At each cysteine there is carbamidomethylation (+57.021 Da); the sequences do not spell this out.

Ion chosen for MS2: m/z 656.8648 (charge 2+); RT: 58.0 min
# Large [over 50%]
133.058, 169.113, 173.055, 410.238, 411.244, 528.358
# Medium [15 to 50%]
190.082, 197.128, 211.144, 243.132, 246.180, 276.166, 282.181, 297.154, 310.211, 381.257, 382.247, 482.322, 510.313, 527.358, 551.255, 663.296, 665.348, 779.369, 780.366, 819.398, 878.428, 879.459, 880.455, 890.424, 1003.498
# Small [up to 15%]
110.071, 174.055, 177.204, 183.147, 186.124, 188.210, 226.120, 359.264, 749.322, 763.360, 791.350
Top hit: VPLIAGVGTNDTR (prob. 90%)
Modified residues: none
Error: +0.3 ppm
Explained intensity: 15%
Backbone bonds with an ion: 6 of 12
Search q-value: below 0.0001
From protein: 4-hydroxy-tetrahydrodipicolinate synthase (dapA, Q04KR9)
Position in protein: 77-89
Organism: Streptococcus pneumoniae
Observed mass: 1311.715 Da
Order taken from the database: V1-P2, G6-V7, G8-D11, T12-R13
Peak annotations: y2 at 276.166, y6 at 663.296, y8 at 819.398, y9 at 890.424, y10 at 1003.498, b2 at 197.128, b3 at 310.211

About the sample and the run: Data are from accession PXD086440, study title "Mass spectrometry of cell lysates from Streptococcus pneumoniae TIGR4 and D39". The study covers Streptococcus pneumoniae TIGR4 and Streptococcus pneumoniae D39. Filtered lysates separated on Superdex 75 SEC; fractions 4-5 concentrated (10 kDa cutoff), run on 12% SDS-PAGE, Coomassie-stained bands excised and trypsin-digested; LC-MS/MS on Q Exactive HF. Conditions of this sample: strain: D39; genotype: wild type; material: cell lysate; extract: size-exclusion fractions 4-5, >10 kDa, SDS-PAGE band. The digesting enzyme was trypsin. Instrument of acquisition: Q Exactive HF.